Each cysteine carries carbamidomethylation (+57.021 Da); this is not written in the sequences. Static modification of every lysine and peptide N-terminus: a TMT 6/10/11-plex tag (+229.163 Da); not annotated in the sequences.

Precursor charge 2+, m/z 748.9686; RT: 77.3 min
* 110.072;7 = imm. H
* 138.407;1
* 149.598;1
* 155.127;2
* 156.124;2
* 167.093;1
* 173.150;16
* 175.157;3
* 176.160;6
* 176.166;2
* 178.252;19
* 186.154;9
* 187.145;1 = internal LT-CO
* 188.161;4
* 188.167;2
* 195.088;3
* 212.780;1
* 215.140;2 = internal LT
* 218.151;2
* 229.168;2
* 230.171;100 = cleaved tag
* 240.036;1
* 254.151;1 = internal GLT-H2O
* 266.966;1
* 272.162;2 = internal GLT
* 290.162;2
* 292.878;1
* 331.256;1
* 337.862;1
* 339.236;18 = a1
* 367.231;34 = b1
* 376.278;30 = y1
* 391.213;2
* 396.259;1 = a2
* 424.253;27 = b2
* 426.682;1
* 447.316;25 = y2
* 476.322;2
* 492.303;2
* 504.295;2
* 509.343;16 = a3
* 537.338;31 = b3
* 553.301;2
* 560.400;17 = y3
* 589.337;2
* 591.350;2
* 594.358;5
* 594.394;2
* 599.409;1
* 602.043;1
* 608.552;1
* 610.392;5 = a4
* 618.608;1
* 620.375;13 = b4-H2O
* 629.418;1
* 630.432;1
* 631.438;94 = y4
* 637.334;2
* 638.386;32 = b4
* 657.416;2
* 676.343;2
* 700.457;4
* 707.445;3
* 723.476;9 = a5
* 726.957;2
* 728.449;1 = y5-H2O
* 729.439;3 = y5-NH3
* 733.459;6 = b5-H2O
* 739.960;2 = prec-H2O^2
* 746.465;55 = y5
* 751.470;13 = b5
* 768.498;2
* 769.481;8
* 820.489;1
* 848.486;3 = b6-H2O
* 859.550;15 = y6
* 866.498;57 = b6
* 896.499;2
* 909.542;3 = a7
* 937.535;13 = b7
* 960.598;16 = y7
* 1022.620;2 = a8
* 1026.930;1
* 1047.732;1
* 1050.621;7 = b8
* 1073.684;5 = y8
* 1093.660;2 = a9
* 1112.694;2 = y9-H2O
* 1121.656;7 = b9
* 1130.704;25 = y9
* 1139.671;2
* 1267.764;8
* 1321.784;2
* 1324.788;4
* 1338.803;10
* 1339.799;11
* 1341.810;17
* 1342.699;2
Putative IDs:
1) HGLTIDALAK (confidence 0.99)
Mods: only the fixed ones; Molecular formula: C62[13C]8H119N15[15N]2O18; Mass error: +6.6 ppm; Matched intensity: 78%; Backbone bonds with an ion: 9 of 9; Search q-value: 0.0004; From protein: Peptidoglycan-binding LysM (Dhaf_2242, B8FSR2); Protein positions: 85-94; Organism: Desulfitobacterium hafniense; Measured neutral mass: 1495.923 Da; Order not shown by the fragments: none

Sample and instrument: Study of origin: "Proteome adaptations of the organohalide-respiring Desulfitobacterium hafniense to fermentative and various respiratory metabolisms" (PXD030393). The analysed material came from Desulfitobacterium hafniense DCB-2. Recorded for this sample: strain: DCB-2; material: cells; extract: OFF-Gel peptide fraction; fraction: 09. Proteolytic enzyme: trypsin. Fragmentation by HCD; spectra measured on Orbitrap Fusion Lumos.